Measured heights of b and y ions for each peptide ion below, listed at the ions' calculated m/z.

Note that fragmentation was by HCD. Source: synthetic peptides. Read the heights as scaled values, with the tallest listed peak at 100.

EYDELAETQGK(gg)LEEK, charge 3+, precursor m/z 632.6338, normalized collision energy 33
BEGIN PEAKS
147.113 = 18 (y1)
276.155 = 22 (y2)
293.113 = 3 (b2)
380.714 = 3 (y5^2)
405.198 = 19 (y3)
408.140 = 9 (b3)
518.282 = 39 (y4)
523.777 = 17 (y8^2)
537.183 = 2 (b4)
588.299 = 6 (y9^2)
623.817 = 16 (y10^2)
650.267 = 5 (b5)
680.359 = 9 (y11^2)
721.304 = 3 (b6)
744.881 = 3 (y12^2)
760.420 = 19 (y5)
817.441 = 100 (y6)
945.500 = 27 (y7)
1046.548 = 56 (y8)
1175.590 = 29 (y9)
1246.627 = 19 (y10)
END PEAKS

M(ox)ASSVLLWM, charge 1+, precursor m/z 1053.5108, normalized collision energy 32
BEGIN PEAKS
219.080 = 100 (b2)
306.112 = 47 (b3)
336.138 = 14 (y2)
393.144 = 21 (b4)
492.212 = 28 (b5)
605.296 = 23 (b6)
718.380 = 9 (b7)
END PEAKS

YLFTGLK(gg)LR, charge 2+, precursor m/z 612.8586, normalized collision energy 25
BEGIN PEAKS
175.119 = 5 (y1)
277.155 = 53 (b2)
288.203 = 6 (y2)
350.727 = 2 (y5^2)
401.251 = 3 (y6^2)
424.223 = 11 (b3)
474.785 = 41 (y7^2)
525.271 = 6 (b4)
530.341 = 14 (y3)
531.327 = 10 (y8^2)
582.292 = 2 (b5)
643.425 = 9 (y4)
695.376 = 2 (b6)
700.446 = 42 (y5)
801.494 = 55 (y6)
937.514 = 4 (b7)
948.562 = 100 (y7)
1050.598 = 2 (b8)
1061.647 = 5 (y8)
END PEAKS

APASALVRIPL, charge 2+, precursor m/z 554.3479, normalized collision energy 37
BEGIN PEAKS
169.097 = 95 (b2)
229.155 = 51 (y2)
240.134 = 20 (b3)
327.166 = 20 (b4)
342.239 = 4 (y3)
383.732 = 7 (b8^2)
398.203 = 5 (b5)
498.340 = 20 (y4)
511.287 = 3 (b6)
518.829 = 15 (y10^2)
597.408 = 42 (y5)
710.492 = 49 (y6)
766.457 = 15 (b8)
781.529 = 45 (y7)
868.561 = 100 (y8)
879.541 = 6 (b9)
939.599 = 94 (y9)
1036.651 = 7 (y10)
END PEAKS

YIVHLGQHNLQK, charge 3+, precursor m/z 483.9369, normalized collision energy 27
BEGIN PEAKS
147.113 = 13 (y1)
275.171 = 3 (y2)
277.155 = 24 (b2)
320.182 = 4 (y5^2)
376.223 = 2 (b3)
388.255 = 3 (y3)
412.722 = 4 (y7^2)
502.298 = 5 (y4)
513.282 = 3 (b4)
531.778 = 8 (b9^2)
537.794 = 39 (y9^2)
587.328 = 100 (y10^2)
588.320 = 27 (b10^2)
639.357 = 6 (y5)
643.870 = 19 (y11^2)
652.349 = 5 (b11^2)
767.416 = 3 (y6)
811.446 = 2 (b7)
824.437 = 10 (y7)
937.521 = 20 (y8)
END PEAKS

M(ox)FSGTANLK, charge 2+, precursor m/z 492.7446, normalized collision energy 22
BEGIN PEAKS
147.113 = 6 (y1)
260.197 = 6 (y2)
295.111 = 49 (b2)
374.240 = 5 (y3)
382.143 = 16 (b3)
439.165 = 1 (b4)
445.277 = 7 (y4)
540.212 = 1 (b5)
546.325 = 5 (y5)
603.346 = 41 (y6)
690.378 = 100 (y7)
725.292 = 2 (b7)
837.446 = 15 (y8)
END PEAKS

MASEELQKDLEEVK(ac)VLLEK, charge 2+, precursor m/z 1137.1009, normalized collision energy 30
BEGIN PEAKS
147.113 = 20 (y1)
276.155 = 37 (y2)
389.239 = 68 (y3)
502.324 = 100 (y4)
548.202 = 35 (b5)
601.392 = 50 (y5)
661.286 = 28 (b6)
702.322 = 27 (b12^2)
751.856 = 8 (b13^2)
771.497 = 50 (y6)
789.345 = 35 (b7)
836.909 = 96 (b14^2)
863.503 = 27 (y14^2)
870.566 = 21 (y7)
886.443 = 48 (b15^2)
917.440 = 19 (b8)
928.025 = 28 (y15^2)
942.985 = 22 (b16^2)
992.546 = 11 (y16^2)
999.608 = 30 (y8)
1032.467 = 38 (b9)
1036.062 = 38 (y17^2)
1071.581 = 8 (y18^2)
1145.551 = 22 (b10)
1241.735 = 32 (y10)
1274.593 = 24 (b11)
1356.762 = 64 (y11)
1403.636 = 20 (b12)
1484.857 = 54 (y12)
1502.704 = 38 (b13)
1612.916 = 36 (y13)
1672.810 = 20 (b14)
1771.878 = 22 (b15)
END PEAKS

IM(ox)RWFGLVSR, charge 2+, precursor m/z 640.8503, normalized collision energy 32
BEGIN PEAKS
175.119 = 100 (y1)
261.127 = 9 (b2)
262.151 = 12 (y2)
361.219 = 9 (y3)
417.228 = 17 (b3)
510.791 = 32 (y8^2)
531.325 = 30 (y5)
584.308 = 12 (y9^2)
678.393 = 44 (y6)
807.397 = 7 (b6)
864.473 = 80 (y7)
920.481 = 19 (b7)
1019.549 = 16 (b8)
1106.582 = 13 (b9)
END PEAKS

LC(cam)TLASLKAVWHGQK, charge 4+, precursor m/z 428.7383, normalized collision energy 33
BEGIN PEAKS
147.113 = 32 (y1)
235.130 = 11 (y4^2)
274.122 = 21 (b2)
275.171 = 7 (y2)
328.169 = 7 (y5^2)
332.193 = 61 (y3)
356.210 = 5 (y9^3)
375.170 = 17 (b3)
377.703 = 4 (y6^2)
385.221 = 2 (y10^3)
408.900 = 7 (y11^3)
413.222 = 11 (y7^2)
446.594 = 5 (y12^3)
469.252 = 61 (y4)
477.269 = 42 (y8^2)
480.277 = 2 (y13^3)
533.621 = 2 (y14^3)
533.811 = 16 (y9^2)
577.327 = 37 (y10^2)
612.846 = 100 (y11^2)
622.347 = 6 (b11^2)
646.323 = 1 (b6)
655.331 = 64 (y5)
669.388 = 37 (y12^2)
719.912 = 10 (y13^2)
754.399 = 42 (y6)
825.437 = 90 (y7)
953.532 = 29 (y8)
1066.616 = 5 (y9)
1153.648 = 6 (y10)
1224.685 = 2 (y11)
END PEAKS

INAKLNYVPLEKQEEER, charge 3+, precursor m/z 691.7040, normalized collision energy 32
BEGIN PEAKS
175.119 = 11 (y1)
228.134 = 16 (b2)
304.162 = 8 (y2)
427.266 = 21 (b4)
433.204 = 4 (y3)
474.225 = 3 (y7^2)
530.767 = 4 (y8^2)
540.350 = 2 (b5)
562.247 = 8 (y4)
579.293 = 40 (y9^2)
628.828 = 8 (y10^2)
690.305 = 16 (y5)
710.359 = 4 (y11^2)
767.381 = 10 (y12^2)
817.457 = 9 (b7)
818.400 = 18 (y6)
823.923 = 10 (y13^2)
916.525 = 5 (b8)
947.443 = 19 (y7)
980.510 = 8 (y16^2)
1060.527 = 8 (y8)
1157.580 = 100 (y9)
1256.648 = 6 (y10)
1419.711 = 2 (y11)
END PEAKS